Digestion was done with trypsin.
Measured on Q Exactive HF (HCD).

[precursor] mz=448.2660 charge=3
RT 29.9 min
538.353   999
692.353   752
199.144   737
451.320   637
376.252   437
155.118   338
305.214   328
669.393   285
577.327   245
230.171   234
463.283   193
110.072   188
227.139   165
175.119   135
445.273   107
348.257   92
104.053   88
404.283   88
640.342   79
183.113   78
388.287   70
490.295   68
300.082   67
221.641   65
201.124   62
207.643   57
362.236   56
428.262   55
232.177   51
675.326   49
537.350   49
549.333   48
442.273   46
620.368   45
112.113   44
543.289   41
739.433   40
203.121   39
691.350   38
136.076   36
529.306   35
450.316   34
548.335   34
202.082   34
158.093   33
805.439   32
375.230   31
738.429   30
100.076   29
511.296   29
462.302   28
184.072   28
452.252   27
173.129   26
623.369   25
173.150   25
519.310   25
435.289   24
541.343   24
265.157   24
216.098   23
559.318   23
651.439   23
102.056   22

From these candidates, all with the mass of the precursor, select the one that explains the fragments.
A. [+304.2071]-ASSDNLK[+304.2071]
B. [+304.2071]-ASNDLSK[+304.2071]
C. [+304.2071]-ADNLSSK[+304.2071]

Result: B, [+304.2071]-ASNDLSK[+304.2071].

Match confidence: 99%
What each peak is: 173.129 is int. LS-CO, 183.113 is int. LS-H2O, 184.072 is int. SN-H2O, 201.124 is int. LS, 202.082 is int. SN, 305.214 is intact tag, 348.257 is a1, 376.252 is b1, 435.289 is a2, 445.273 is b2-H2O, 451.320 is y1, 463.283 is b2, 538.353 is y2, 549.333 is a3, 559.318 is b3-H2O, 577.327 is b3, 651.439 is y3, 675.326 is b4-NH3, 692.353 is b4, 805.439 is b5